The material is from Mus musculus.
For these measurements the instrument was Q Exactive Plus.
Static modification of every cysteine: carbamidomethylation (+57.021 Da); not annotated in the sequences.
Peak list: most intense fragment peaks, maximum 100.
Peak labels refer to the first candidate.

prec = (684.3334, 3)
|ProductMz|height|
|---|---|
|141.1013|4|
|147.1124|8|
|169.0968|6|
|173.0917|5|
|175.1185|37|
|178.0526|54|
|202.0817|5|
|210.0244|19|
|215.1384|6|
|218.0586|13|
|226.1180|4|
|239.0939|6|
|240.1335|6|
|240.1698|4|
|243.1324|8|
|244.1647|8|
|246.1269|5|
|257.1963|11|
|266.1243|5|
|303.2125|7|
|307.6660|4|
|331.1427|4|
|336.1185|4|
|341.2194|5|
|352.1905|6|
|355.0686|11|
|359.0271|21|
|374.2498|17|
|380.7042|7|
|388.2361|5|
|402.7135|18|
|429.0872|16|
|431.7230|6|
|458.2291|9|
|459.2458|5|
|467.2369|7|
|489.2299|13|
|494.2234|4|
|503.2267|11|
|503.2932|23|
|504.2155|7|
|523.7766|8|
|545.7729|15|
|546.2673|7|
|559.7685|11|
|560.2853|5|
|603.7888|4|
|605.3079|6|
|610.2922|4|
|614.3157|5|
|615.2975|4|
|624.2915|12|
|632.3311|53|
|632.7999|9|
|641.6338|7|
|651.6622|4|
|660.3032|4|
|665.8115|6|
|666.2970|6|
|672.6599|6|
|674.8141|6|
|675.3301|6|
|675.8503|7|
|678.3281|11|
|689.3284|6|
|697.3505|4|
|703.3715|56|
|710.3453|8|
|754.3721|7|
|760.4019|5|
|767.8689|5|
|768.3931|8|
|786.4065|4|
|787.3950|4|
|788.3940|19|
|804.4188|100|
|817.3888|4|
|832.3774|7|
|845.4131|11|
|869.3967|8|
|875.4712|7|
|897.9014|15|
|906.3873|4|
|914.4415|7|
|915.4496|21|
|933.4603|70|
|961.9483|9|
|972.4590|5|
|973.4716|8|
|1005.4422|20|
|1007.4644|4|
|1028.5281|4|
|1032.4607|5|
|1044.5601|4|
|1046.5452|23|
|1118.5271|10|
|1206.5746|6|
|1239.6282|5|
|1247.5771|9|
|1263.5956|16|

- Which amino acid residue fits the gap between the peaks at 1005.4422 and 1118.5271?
  For a gap of 113.0849, the match is leucine or isoleucine (L/I), with residue mass 113.0841.

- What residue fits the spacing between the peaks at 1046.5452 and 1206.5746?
  The observed gap, 160.0294, agrees with the residue mass of cysteine (C) with carbamidomethylation, 160.0306.

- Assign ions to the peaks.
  {"y1": 175.12, "y2": 303.21, "y3": 374.25, "y4": 503.29, "y6": 703.37, "y6^2": 352.19, "y7": 804.42, "y7^2": 402.71, "y8": 933.46, "y8^2": 467.24, "y9": 1046.55, "y9^2": 523.78, "y10": 1206.57, "y10^2": 603.79, "y11": 1263.60, "y15^2": 832.38, "y16^2": 897.90, "y17^2": 961.95, "y17^3": 641.63, "b2": 257.20, "b3": 388.24, "b6": 689.33, "b7": 788.39, "b8": 845.41, "b9": 1005.44, "b9^2": 503.23, "b10": 1118.53, "b10^2": 559.77, "b11": 1247.58, "b11^2": 624.29, "b12^2": 674.81, "y5-H2O^2": 307.67, "y7-H2O": 786.41, "y7-NH3": 787.40, "y8-H2O": 915.45, "y8-H2O^2": 458.23, "y9-H2O": 1028.53, "b2-NH3": 240.17, "b9-H2O^2": 494.22, "b12-H2O^2": 665.81, "b12-NH3^2": 666.30, "a7": 760.40, "precursor-H2O^3": 678.33, "int. TA": 173.09, "int. LE-CO": 215.14, "int. GC": 218.06, "int. LE": 243.13, "int. GCL": 331.14, "int. KMED": 504.22}

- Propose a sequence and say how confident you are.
  KKMEDGVGCLETAEEAKR
Probability correct: 99%
Competing matches: nothing close